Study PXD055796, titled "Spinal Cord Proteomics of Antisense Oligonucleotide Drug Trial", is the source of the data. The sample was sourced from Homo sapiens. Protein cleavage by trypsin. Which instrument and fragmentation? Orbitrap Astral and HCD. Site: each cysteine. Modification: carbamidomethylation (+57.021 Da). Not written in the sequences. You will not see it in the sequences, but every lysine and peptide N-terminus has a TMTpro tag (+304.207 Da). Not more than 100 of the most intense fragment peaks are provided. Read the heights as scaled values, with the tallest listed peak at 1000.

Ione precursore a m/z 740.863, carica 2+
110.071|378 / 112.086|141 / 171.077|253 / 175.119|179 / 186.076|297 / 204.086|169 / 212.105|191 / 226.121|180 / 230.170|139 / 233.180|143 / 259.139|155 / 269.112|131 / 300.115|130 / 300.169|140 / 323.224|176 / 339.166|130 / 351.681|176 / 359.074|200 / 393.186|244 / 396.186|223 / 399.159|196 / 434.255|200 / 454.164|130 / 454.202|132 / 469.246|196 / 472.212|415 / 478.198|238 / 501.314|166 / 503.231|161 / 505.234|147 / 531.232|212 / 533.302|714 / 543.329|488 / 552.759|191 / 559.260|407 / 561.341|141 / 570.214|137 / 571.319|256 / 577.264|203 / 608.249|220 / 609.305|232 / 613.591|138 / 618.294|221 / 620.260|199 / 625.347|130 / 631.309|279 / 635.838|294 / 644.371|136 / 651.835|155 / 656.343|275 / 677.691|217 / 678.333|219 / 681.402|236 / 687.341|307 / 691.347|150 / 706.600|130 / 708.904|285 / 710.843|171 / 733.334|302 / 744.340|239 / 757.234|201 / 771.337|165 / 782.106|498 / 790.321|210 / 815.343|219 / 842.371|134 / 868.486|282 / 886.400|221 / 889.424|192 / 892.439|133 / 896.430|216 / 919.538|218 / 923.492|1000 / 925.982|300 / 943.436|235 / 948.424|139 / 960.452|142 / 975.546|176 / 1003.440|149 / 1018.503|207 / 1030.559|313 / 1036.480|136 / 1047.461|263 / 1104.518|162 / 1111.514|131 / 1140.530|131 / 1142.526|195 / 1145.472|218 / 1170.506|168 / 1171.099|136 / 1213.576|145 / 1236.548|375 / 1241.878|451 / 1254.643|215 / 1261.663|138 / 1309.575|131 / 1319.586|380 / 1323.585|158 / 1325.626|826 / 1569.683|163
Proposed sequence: EHMMDGVTTR
ID confidence: fairly confident, 95%
Theoretical neutral mass: 1479.7135 Da
Bond coverage: 6 of 9
Protein's organism: Homo sapiens
Observed mass: 1479.711 Da
Interpreted peaks:
m/z 110.071: imm(H)
m/z 112.086: imm(R-NH3)
m/z 175.119: y1
m/z 259.139: y2-NH3
m/z 434.255: b1
m/z 503.231: b6^2
m/z 533.302: y5
m/z 543.329: a2
m/z 552.759: b7^2
m/z 571.319: b2
m/z 631.309: y6-NH3
m/z 948.424: b5
m/z 1047.461: y9
m/z 1104.518: b7